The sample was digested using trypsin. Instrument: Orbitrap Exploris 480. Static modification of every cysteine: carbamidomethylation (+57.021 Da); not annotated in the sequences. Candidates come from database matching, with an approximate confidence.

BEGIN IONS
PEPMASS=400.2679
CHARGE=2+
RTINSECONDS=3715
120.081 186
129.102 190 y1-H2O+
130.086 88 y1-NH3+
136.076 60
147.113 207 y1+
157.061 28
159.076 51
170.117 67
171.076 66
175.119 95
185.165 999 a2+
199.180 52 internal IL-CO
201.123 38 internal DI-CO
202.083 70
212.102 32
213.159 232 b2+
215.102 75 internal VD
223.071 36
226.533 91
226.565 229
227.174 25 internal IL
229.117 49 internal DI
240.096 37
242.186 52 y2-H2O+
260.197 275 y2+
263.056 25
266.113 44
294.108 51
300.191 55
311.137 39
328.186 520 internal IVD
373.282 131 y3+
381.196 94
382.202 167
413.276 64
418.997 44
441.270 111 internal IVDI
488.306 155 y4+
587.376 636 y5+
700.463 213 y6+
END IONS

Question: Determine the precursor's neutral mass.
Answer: Mass (neutral) 798.521 Da, computed as (m/z − 1.00728) × 2.

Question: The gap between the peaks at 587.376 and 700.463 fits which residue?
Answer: A gap of 113.087 fits leucine or isoleucine (L/I), residue mass 113.084.

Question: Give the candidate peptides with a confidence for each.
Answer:
1) VIVDILK - confident

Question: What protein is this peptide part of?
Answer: Zc3h12a-like Ribonuclease domain protein (Ferpe_0600, H9UB37), residues 28 to 34.

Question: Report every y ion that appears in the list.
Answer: y1, y2, y3, y4, y5 and y6.

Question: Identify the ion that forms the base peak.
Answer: m/z 185.165 is identified as a2+, representing the first 2 residues (VI), charge 1+, minus CO.